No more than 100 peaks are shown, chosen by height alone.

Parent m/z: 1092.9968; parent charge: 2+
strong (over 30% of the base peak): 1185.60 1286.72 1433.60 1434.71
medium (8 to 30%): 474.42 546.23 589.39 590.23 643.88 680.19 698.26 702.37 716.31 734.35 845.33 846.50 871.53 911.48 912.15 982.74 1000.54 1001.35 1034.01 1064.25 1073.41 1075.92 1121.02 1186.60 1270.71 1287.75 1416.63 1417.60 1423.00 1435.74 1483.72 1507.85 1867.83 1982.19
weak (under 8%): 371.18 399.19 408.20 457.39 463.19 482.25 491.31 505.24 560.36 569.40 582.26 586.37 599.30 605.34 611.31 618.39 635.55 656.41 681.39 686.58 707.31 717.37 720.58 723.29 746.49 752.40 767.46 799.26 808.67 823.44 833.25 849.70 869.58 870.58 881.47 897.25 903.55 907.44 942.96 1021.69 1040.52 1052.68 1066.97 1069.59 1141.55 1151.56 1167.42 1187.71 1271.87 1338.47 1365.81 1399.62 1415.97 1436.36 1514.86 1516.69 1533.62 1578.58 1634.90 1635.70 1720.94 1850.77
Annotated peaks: y4 = 474.42, y5 +D = 589.39, y6 +I = 702.37, y10 = 1185.60, y11 +T = 1286.72, y11^2+ = 643.88, y12 +F = 1433.60, y16^2+ = 911.48, b7 = 752.40, b13 = 1483.72, b16 +IDR = 1867.83, y4-17 = 457.39, y12-17 = 1416.63, y13-18 = 1514.86, b7-18 = 734.35, b8-18 = 881.47, b16-17 = 1850.77, a8 = 871.53, y8 or b9 = 1000.54, y5 isotope = 590.23, y10 isotope = 1186.60, y11 isotope = 1287.75, y12 isotope = 1434.71
Candidate: FSESTTVFTGQC[Trioxidation]FIDRNGK
Probability correct: 80%
Not ruled out: other (20%)

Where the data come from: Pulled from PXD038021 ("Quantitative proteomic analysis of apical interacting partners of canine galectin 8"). Species: Canis lupus familiaris. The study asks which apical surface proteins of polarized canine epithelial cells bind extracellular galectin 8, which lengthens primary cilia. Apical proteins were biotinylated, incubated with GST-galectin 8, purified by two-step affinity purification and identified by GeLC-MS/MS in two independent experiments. Sample details: treatment: GST-galectin 8 pull-down; extract: apical biotinylation and two-step affinity purification. The enzyme used for digestion was trypsin. Instrument = LTQ Orbitrap Elite; fragmentation = CID. Low-resolution MS/MS; allow 0.5 m/z on fragment masses.